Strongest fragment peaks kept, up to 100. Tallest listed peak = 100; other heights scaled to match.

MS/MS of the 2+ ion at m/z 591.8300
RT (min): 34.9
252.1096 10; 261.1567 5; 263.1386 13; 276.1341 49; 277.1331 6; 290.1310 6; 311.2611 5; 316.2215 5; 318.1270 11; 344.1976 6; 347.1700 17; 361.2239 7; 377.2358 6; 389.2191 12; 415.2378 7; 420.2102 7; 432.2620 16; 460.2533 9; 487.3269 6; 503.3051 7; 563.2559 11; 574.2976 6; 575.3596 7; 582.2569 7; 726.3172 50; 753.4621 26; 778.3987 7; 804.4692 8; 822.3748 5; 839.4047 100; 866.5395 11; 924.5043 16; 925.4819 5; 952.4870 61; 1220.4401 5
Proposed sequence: NHPDVYLIVL (prob. 0.98)
Modified residues: none
Elemental formula: C56H87N13O15
Calculated mass: 1181.6445 Da
Precursor mass error: +0.8 ppm
Bonds covered: 5 of 9
From protein: Transcription termination factor Rho (rho, Q1D0P8)
Protein's organism: Myxococcus xanthus
Neutral mass: 1181.645 Da
Order not shown by the fragments: N1-H2, P3-V5, V9-L10
Ion assignments:
mz,ion
839.4047,b7
952.4870,b8
726.3172,b6
263.1386,internal-VY
563.2559,b5
252.1096,b2
420.2102,b7(2+)
822.3748,b7-NH3

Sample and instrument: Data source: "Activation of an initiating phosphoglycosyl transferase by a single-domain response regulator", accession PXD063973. The sample analysed here came from Myxococcus xanthus DK 1622. Sample details: strain: DK1622 background; material: cells. For digestion, trypsin was used. MS2 spectra: HCD, acquired on Orbitrap Exploris 480.